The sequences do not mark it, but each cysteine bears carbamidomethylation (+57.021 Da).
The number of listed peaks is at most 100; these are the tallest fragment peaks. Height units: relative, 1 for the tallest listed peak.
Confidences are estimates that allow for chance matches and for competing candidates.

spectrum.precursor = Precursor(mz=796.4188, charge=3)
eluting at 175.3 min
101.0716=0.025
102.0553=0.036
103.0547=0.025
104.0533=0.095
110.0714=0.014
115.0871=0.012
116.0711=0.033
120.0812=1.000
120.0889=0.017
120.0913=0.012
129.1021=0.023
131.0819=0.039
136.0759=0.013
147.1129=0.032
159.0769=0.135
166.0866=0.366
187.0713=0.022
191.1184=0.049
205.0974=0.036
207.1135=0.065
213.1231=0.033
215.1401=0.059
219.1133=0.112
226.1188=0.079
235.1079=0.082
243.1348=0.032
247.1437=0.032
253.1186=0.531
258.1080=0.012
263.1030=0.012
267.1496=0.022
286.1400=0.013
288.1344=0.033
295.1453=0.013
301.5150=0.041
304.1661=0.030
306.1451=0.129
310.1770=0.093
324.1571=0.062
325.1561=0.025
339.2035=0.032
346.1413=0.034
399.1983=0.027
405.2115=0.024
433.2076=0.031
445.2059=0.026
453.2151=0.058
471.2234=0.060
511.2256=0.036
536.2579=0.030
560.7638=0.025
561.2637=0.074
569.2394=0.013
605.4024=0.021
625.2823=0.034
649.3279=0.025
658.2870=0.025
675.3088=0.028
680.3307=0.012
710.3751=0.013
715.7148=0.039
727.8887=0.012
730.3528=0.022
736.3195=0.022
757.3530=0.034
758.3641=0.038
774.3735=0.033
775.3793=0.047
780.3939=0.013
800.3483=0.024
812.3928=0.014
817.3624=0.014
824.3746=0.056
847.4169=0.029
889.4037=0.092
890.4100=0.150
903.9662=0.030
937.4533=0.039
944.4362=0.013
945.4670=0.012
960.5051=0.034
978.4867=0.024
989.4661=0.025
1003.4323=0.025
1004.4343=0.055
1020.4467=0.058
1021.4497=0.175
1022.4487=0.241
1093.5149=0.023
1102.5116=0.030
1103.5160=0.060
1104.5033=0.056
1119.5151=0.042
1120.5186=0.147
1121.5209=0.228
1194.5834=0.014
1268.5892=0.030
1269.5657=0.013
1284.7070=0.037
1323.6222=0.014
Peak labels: 147.1129 y(1) +K; 399.1983 y(3) +HD; 536.2579 y(4) +H; 978.4867 y(8); 1194.5834 y(10) +SE; 1323.6222 y(11) +E; 847.4169 y(15)++; 903.9662 y(16)++ +L; 960.5051 y(17)++ +L; 715.7148 y(19)+++ +PQ; 243.1348 b(2) +EL; 129.1021 y(1)-H2O; 102.0553 a(1); 215.1401 a(2); 101.0716 immonium Q; 110.0714 immonium H
Top hit: ELPQLLASVIESESEILHHDK
Estimated probability: 90%
Lower-ranked matches: none
Mods: none
Elemental formula: C105H171N27O36
Calculated monoisotopic mass: 2386.2380 Da
Bond coverage: 10 of 20
Protein's organism: Gallus gallus
Observed mass: 2386.235 Da
Order not shown by the fragments: E1-L2, P3-Q4, A7-I10, S12-E13, S14-L17, H19-D20

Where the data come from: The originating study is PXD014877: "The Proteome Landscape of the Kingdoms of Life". Conditions of this sample: organism: Gallus gallus; fraction: high-pH fraction 7. For digestion, trypsin was used. Spectra were recorded on Q Exactive using HCD fragmentation.